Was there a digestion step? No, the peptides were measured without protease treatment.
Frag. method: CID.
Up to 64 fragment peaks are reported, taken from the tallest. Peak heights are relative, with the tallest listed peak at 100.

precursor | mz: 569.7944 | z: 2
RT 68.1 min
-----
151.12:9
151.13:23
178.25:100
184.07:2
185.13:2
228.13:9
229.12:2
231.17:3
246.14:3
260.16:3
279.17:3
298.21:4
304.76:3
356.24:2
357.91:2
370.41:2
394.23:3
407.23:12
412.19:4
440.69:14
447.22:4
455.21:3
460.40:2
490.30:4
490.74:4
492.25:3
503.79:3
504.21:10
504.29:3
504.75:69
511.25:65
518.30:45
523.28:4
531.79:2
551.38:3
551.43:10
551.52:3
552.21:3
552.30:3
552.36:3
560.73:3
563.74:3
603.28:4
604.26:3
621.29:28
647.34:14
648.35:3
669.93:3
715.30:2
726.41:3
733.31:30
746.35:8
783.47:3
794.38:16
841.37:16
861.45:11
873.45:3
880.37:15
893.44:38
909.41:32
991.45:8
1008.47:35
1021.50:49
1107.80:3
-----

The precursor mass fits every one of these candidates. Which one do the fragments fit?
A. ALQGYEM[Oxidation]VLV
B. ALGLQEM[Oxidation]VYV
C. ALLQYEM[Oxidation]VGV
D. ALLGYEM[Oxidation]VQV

Option D, ALLGYEM[Oxidation]VQV.

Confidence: near certain, 99%
Fragment matches: y2 at 246.14 | y4 at 492.25 | y5 at 621.29 | y7 at 841.37 | b2 at 185.13 | b3 at 298.21 | b5 at 518.30 | b6 at 647.34 | b7 at 794.38 | b8 at 893.44 | b9 at 1021.50 | y2-H2O at 228.13 | y2-NH3 at 229.12 | y5-H2O at 603.28 | y5-NH3 at 604.26 | a5 at 490.30 | internal EM[Oxidation]VQ at 504.21
Further peaks fit a co-eluting peptide: FLNNQEYVL/2 at m/z 570.29, with y2 at 231.17 | y3 at 394.23 | y4 at 523.28 | b6 at 746.35 | b7 at 909.41